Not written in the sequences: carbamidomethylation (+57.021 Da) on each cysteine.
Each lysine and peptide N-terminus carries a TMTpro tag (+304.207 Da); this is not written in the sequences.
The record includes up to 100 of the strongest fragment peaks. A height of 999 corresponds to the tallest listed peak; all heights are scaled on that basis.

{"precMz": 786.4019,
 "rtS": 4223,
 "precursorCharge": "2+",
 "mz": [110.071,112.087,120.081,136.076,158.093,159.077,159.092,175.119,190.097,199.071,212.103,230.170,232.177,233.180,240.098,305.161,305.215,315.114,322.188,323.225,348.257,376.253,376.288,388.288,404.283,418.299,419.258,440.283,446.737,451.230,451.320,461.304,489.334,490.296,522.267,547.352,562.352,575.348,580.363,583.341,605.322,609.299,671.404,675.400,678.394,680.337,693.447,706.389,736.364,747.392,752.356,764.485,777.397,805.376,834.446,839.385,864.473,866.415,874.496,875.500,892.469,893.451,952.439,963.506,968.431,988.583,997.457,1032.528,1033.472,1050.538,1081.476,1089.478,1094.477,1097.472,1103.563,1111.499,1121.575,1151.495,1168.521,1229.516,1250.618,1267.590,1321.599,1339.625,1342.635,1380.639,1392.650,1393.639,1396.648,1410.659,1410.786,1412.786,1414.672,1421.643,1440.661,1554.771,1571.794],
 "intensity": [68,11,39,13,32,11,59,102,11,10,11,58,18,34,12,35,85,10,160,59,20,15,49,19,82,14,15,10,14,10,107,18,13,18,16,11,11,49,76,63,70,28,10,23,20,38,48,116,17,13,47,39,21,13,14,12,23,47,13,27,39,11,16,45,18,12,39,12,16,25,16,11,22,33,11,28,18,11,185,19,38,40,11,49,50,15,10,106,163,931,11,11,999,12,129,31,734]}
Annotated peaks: 112.087 [R-NH3 immonium]; 120.081 [F immonium]; 158.093 [y1-NH3]; 159.092 [W immonium]; 175.119 [y1]; 305.161 [y2-NH3]; 305.215 [tag ion]; 322.188 [y2]; 376.288 [a1]; 404.283 [b1]; 451.230 [y3]; 461.304 [b2]; 522.267 [y4]; 547.352 [a3]; 575.348 [b3]; 609.299 [y5]; 678.394 [a4]; 680.337 [y6]; 706.389 [b4]; 777.397 [parent-H2O 2+]; 864.473 [a5]; 866.415 [y7]; 892.469 [b5]; 963.506 [b6]; 997.457 [y8]; 1032.528 [b7-H2O]; 1050.538 [b7]; 1094.477 [y9-NH3]; 1103.563 [b8-H2O]; 1111.499 [y9]; 1121.575 [b8]; 1151.495 [y10-NH3]; 1168.521 [y10]; 1250.618 [b9]; 1571.794 [parent]
Best match: VGNMWASAEFR
Conf.: secure
Elemental formula: C64[13C]7H107N17[15N]2O19S | Monoisotopic mass: 1570.7887 Da | Bond coverage: 10 of 10 | Organism: Rattus norvegicus | Precursor neutral mass: 1570.789 Da

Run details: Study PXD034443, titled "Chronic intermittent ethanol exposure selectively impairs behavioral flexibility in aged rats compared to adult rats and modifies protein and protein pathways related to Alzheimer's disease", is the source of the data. The sample was sourced from Rattus norvegicus. Young adult (8 weeks) and aged (70 weeks) rats received ethanol or water by gavage every other day ten times, then were tested for spatial memory and behavioral flexibility. Hippocampal proteomes and phosphoproteomes were compared between ethanol- and water-treated rats within each age group using TMTpro multiplexing, with one plex per age group fractionated into many runs. Sample details: material: hippocampus; time: aged (70 weeks old at start); tmt mix: ethanol gavage and water gavage rats; fraction: 9. Proteolysis: trypsin. Spectra were acquired on Q Exactive HF.